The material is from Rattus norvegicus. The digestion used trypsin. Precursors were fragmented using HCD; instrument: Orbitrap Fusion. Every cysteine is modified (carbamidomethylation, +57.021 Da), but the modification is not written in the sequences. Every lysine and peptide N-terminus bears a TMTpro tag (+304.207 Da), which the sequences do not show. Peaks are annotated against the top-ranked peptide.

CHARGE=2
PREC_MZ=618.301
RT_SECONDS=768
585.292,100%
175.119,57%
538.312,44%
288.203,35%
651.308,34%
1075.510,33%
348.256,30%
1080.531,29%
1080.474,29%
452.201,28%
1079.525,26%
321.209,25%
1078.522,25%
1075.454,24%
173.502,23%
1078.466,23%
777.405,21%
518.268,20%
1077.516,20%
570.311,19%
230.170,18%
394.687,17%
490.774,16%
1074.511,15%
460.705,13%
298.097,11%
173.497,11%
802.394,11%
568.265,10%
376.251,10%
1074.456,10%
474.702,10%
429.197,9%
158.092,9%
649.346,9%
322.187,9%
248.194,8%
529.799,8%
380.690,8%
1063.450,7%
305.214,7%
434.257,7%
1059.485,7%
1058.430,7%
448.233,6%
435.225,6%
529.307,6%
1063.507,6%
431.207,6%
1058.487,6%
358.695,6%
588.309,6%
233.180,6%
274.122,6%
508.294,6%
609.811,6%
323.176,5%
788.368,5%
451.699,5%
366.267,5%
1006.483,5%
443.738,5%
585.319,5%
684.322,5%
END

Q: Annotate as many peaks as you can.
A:
175.119 y1 +R
288.203 y2 +L
448.233 y3 +C
585.292 y4 +H
376.251 b1 +A
651.308 b3 +CD
788.368 b4 +H
394.687 b4^2+
474.702 b5^2+ +C
158.092 y1-NH3
431.207 y3-NH3
568.265 y4-NH3
518.268 b2-H2O
348.256 a1
305.214 intact tag

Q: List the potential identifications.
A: ACDHCLR, 90%

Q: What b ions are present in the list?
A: b1, b3, b4 and b5.